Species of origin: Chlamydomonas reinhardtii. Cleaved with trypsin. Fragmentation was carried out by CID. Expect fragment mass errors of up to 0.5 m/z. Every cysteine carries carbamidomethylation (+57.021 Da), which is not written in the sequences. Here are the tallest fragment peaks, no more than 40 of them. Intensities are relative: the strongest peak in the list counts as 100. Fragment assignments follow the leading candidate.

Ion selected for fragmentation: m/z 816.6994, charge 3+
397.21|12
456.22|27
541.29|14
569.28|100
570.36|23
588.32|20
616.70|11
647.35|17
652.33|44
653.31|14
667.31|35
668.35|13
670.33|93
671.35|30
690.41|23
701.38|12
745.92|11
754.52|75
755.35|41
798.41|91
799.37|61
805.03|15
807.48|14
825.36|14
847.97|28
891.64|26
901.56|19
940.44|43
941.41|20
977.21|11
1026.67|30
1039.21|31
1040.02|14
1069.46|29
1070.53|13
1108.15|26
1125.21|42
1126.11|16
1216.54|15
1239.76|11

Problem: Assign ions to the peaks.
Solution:
y3	397.21
y6	667.31
y7	754.52
y8	825.36
y9	940.44
y10	1069.46
y11	1216.54
y16(2+)	901.56
y18(2+)	1039.21
y20(2+)	1125.21
b6	647.35
b11(2+)	616.70
b12(2+)	690.41
b15(2+)	847.97
b16(2+)	891.64
b18(2+)	977.21
b19(2+)	1026.67
b20(2+)	1108.15
y8-H2O	807.48
b13-H2O(2+)	745.92
y6 iso1	668.35
y7 iso1	755.35
y9 iso1	941.41
y10 iso1	1070.53

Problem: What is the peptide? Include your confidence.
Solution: AKGDFKPDDEEFEDASGNVYSK (prob. 99%)

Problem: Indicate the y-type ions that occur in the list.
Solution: y3, y6, y7, y8, y9, y10, y11, y16, y18 and y20.

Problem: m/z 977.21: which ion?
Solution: What appears at m/z 977.21 is b18(2+), namely the first 18 residues (AKGDFKPDDEEFEDASGN), charge 2+.

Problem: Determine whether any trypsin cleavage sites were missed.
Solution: 1 (after K2).

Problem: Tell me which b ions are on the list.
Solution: b6, b11, b12, b15, b16, b18, b19 and b20.